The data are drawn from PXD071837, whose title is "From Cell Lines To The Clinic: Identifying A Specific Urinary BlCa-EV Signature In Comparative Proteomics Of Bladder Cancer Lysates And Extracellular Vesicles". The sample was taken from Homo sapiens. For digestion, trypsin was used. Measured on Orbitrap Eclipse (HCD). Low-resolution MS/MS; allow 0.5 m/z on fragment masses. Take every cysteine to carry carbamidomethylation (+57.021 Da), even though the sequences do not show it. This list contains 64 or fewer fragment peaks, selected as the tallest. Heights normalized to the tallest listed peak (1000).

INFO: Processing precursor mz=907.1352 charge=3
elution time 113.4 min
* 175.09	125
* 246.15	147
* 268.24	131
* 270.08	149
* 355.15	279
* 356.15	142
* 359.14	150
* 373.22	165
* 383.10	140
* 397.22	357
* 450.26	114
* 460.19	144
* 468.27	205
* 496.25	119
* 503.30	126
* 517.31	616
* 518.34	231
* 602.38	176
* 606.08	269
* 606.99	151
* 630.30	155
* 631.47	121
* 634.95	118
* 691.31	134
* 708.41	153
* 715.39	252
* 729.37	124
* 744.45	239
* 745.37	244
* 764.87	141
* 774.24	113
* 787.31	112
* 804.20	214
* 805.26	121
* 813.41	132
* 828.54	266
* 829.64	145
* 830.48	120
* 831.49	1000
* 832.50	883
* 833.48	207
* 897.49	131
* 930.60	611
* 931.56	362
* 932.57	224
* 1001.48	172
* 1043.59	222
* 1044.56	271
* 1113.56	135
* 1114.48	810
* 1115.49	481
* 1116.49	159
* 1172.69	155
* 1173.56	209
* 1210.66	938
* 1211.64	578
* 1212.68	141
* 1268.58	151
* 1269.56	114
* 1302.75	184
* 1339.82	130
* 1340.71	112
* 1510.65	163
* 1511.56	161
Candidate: GTITIQDTGIGMTQEELVSN[Deamidated]LGTIAR
How sure: low
Also possible: GTITIQDTGIGMTQEELVSNLGTIAR as its M+1 isotope, very low
Ions assigned under the best match: 175.09 y1, 246.15 y2, 355.15 b4-H2O, 359.14 y3, 373.22 b4, 460.19 y4, 468.27 b5-H2O, 517.31 y5, 518.34 y5 isotope, 630.30 y6, 729.37 b7, 745.37 y7, 764.87 b15-H2O++, 813.41 b8-NH3, 931.56 y9, 932.57 y9 isotope, 1044.56 y10, 1173.56 y11, 1302.75 y12